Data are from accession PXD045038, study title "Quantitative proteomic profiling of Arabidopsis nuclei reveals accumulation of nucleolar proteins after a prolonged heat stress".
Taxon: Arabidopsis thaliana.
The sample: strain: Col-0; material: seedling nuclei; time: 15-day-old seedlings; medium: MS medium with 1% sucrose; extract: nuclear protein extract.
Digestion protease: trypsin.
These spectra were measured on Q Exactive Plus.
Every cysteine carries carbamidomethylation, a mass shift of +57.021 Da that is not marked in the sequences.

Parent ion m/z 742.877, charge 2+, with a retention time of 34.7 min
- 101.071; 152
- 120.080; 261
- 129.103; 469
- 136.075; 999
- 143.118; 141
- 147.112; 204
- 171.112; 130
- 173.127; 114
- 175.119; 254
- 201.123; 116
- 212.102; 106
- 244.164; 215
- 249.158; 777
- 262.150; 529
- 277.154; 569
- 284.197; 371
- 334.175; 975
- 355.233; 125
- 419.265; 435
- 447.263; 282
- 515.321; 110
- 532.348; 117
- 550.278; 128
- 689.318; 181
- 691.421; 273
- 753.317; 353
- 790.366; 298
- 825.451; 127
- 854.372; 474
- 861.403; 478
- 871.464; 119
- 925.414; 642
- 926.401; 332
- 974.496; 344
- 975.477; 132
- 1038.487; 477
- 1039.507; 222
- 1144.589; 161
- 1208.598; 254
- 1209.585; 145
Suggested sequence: YLGLLATGM(ox)TADSR, 0.99
Molecular formula: C63H105N17O22S
Theoretical neutral mass: 1483.7341 Da
Explained intensity: 73%
Backbone bonds with an ion: 8 of 13
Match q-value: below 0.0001
Stretches of unproven order: Y1-L2, G8-D12
Peak annotations: 136.075 Y immonium, 143.118 int(LG-28), 171.112 int(LG), 175.119 y1, 249.158 a2, 262.150 y2, 277.154 b2, 284.197 int(LGL), 334.175 b3, 355.233 int(GLLA), 419.265 a4, 447.263 b4, 689.318 y7-64, 753.317 y7, 790.366 y8-64, 854.372 y8, 861.403 y9-64, 925.414 y9, 974.496 y10-64, 1038.487 y10, 1144.589 y12-64, 1208.598 y12